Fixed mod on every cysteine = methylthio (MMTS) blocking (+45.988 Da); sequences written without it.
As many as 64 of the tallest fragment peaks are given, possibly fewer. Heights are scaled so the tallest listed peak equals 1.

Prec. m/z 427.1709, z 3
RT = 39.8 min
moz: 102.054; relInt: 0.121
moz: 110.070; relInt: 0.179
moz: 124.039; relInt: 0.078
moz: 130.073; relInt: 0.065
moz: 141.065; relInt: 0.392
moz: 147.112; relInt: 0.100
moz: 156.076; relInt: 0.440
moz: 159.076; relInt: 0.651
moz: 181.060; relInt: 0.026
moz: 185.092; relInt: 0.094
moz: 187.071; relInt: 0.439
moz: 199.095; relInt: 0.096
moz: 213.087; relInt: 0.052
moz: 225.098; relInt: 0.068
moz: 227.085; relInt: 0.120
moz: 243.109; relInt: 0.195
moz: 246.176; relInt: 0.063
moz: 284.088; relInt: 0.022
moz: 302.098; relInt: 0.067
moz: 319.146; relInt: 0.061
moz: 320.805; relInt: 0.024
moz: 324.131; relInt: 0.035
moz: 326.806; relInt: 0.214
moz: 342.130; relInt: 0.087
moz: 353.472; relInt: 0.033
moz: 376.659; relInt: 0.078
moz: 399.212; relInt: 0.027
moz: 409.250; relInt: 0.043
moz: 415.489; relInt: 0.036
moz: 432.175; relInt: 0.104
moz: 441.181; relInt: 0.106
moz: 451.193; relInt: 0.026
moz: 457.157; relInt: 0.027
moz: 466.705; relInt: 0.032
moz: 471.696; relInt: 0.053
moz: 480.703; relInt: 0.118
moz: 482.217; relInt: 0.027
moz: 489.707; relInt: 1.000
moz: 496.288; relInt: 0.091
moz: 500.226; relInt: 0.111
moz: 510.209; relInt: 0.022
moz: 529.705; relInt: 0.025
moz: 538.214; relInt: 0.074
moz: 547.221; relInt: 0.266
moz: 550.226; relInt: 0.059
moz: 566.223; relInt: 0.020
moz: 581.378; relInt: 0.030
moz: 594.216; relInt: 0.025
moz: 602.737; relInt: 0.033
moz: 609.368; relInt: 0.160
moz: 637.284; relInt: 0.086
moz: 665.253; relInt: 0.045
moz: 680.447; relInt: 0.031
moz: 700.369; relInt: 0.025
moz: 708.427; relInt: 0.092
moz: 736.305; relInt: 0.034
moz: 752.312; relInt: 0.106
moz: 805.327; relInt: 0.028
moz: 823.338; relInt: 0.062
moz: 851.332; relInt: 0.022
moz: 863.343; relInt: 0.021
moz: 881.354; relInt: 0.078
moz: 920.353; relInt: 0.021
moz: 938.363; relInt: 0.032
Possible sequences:
#1 GEDPEDHAWSH [99%]
Chemical formula: C54H70N16O21 | Calculated monoisotopic mass: 1278.4901 Da | Error: +0.6 ppm | Intensity explained: 73% | Bonds covered: 8 of 10 | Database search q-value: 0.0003 | Measured neutral mass: 1278.491 Da | Residues whose order the peaks leave open: G1-E2, A8-W9
Identified fragments: imm. E = 102.054 | imm. H = 110.070 | y1 = 156.076 | a2 = 159.076 | int. DP-CO = 185.092 | b2 = 187.071 | int. DP = 213.087 | y2-H2O = 225.098 | y2 = 243.109 | b3-H2O = 284.088 | b3 = 302.098 | y5^2+ = 319.146 | int. DHA = 324.131 | y8^3+ = 326.806 | int. EDP = 342.130 | y6^2+ = 376.659 | y7-H2O^2+ = 432.175 | y7^2+ = 441.181 | int. DPED = 457.157 | y8-H2O^2+ = 480.703 | y4-H2O = 482.217 | y8^2+ = 489.707 | y4 = 500.226 | int. DHAW = 510.209 | y9-H2O^2+ = 538.214 | y9^2+ = 547.221 | int. PEDHA = 550.226 | y10-H2O^2+ = 602.737 | y5 = 637.284 | int. PEDHAW = 736.305 | y6 = 752.312 | y7-H2O = 863.343 | y7 = 881.354

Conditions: Material from Heligmosomoides polygyrus bakeri was analysed. L4 larvae collected 6 days post infection, cultured in vitro by sex; excretory-secretory proteins trypsin digested; LC-MS/MS on LTQ Orbitrap Elite (HCD); Mascot search against NCBInr Nematoda. Conditions of this sample: material: excretory-secretory products; time: L4 stage (6 days post infection). The proteins were cleaved with trypsin. Which instrument? LTQ Orbitrap Elite.